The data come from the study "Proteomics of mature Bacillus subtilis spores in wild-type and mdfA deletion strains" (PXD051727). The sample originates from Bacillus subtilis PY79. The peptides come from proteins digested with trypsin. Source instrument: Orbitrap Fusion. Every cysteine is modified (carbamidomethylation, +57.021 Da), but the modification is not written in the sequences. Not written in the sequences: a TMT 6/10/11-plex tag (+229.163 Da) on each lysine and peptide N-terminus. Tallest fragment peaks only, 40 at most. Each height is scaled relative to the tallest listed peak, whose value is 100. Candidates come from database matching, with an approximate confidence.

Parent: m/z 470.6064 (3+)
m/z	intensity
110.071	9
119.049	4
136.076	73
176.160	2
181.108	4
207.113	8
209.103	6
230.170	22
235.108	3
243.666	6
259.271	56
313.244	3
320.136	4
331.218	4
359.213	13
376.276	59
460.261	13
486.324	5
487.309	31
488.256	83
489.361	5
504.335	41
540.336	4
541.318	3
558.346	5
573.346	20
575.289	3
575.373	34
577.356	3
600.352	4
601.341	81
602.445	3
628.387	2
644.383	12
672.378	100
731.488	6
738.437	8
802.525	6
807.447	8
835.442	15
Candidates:
1. EEIAYAQK (0.99)
Mods: only the fixed ones
Chemical formula: C58[13C]8H106N12[15N]2O19
Calculated monoisotopic mass: 1408.7968 Da
Precursor error: +0.4 ppm
Explained intensity: 83%
Bond coverage: 7 of 7
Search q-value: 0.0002
Stretches of unproven order: none
Ion assignments: imm Y 136.08; internal AY-CO 207.11; tag ion 230.17; internal AY 235.11; a1 331.22; b1 359.21; y1 376.28; a2 460.26; y2-H2O 486.32; y2-NH3 487.31; b2 488.26; y2 504.34; y3-NH3 558.35; a3 573.35; y3 575.37; b3 601.34; a4 644.38; b4 672.38; y4 738.44; a5 807.45; b5 835.44